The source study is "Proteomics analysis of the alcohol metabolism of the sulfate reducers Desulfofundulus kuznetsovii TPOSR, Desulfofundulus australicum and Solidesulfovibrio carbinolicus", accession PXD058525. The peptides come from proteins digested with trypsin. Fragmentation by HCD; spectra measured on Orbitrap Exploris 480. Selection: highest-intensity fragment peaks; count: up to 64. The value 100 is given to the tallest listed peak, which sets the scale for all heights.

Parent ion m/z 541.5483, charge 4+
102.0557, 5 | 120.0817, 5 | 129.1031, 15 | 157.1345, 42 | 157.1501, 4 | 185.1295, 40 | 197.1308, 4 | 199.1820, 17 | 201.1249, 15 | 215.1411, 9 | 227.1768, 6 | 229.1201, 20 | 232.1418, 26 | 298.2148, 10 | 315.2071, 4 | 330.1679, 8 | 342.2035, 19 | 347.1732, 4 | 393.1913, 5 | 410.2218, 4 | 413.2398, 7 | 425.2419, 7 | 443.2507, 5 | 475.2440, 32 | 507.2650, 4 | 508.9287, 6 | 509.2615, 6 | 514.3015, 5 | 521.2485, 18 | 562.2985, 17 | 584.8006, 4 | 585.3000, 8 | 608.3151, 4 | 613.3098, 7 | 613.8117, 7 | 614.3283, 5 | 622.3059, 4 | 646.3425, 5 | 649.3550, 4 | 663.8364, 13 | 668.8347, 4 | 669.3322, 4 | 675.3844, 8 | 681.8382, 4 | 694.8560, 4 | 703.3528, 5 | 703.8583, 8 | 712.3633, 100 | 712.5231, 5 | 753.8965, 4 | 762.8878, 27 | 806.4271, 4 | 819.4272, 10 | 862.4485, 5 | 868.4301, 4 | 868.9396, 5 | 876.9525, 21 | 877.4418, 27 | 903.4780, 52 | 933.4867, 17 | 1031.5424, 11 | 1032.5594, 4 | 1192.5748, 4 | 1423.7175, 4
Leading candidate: LAILDLTPTGHQPMISKDGR - 99%
Matched intensity: 82%; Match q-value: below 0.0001; Protein match: asparagine synthase (glutamine-hydrolyzing) (asnB, A0A4P6HQK1); Order not fixed by the main ion series: L1-A2, S16-K17, G19-R20
Peak annotations: 232.14: y2, 347.17: y3, 562.30: y5, 675.38: y6, 806.43: y7, 903.48: y8, 1031.54: y9, 584.80: y10^2+, 613.31: y11^2+, 663.84: y12^2+, 1423.72: y13, 712.36: y13^2+, 475.24: y13^3+, 762.89: y14^2+, 508.93: y14^3+, 819.43: y15^2+, 876.95: y16^2+, 933.49: y17^2+, 185.13: b2, 298.21: b3, 507.27: y9-18^2+, 703.35: y13-18^2+, 703.86: y13-17^2+, 868.43: y16-17^2+, 157.13: a2, 197.13: int. LT-18, 199.18: int. IL-28, 201.12: int. IS, 215.14: int. LT, 227.18: int. IL, 229.12: int. LD, 330.17: int. DLT, 342.20: int. ILD, 393.19: int. PTGH, 413.24: int. AILD, 443.25: int. LDLT, 521.25: int. PTGHQ, 509.26: y14^3+ iso1, 613.81: y11^2+ iso1, 868.94: y16-17^2+ iso1